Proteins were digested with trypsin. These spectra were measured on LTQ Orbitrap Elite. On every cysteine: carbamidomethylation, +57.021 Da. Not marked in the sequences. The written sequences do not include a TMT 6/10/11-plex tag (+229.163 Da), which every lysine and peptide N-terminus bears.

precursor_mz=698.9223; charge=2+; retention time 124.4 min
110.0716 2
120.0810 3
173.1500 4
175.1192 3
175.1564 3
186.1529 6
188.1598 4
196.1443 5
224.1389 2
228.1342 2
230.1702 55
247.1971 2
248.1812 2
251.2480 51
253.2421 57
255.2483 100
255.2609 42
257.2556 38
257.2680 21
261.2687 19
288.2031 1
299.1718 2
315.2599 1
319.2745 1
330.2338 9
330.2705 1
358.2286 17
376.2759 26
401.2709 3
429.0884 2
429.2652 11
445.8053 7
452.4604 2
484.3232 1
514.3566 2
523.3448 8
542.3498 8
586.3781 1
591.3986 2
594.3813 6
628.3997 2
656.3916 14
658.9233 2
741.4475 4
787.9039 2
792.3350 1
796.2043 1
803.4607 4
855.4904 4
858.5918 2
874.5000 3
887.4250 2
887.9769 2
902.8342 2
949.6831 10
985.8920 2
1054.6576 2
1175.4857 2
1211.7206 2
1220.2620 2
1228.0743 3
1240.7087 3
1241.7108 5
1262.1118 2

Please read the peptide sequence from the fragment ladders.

The precursor has m/z 698.9223 and charge 2+, which gives a neutral mass of 1395.830 Da.

Reading the y ions from the C-terminus, with water plus a proton (19.018) as the start:
y1 376.2759: +357.2581 = K(+229.16)
y2 523.3448: +147.0689 = F
y3 594.3813: +71.0365 = A
y4 741.4475: +147.0662 = F
y5 855.4904: +114.0429 = N
Step from the last y ion to MH+: 541.35 = tentatively R + R, after taking off the terminal +229.16

From a start of one proton (1.007), the b ions read from the N-terminal end:
b1 358.2286: +357.2213 = Q with the terminal +229.16
b2 429.2652: +71.0366 = A
b3 542.3498: +113.0846 = L/I
b4 656.3916: +114.0418 = N
b5 803.4607: +147.0691 = F
b6 874.5000: +71.0393 = A
(MH+ - H2O) less the final b ion: 504.33 = possibly F + K(+229.16)

The matching peptide is QALNFAFK; 1395.828 Da is its calculated mass. The ladders do not distinguish L from I.

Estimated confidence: 0.99
Fragment matches: 120.08: immonium F, 230.17: intact tag, 330.23: a1, 358.23: b1, 376.28: y1, 401.27: a2, 429.27: b2, 514.36: a3, 523.34: y2, 542.35: b3, 594.38: y3, 628.40: a4, 656.39: b4, 741.45: y4, 803.46: b5, 855.49: y5, 874.50: b6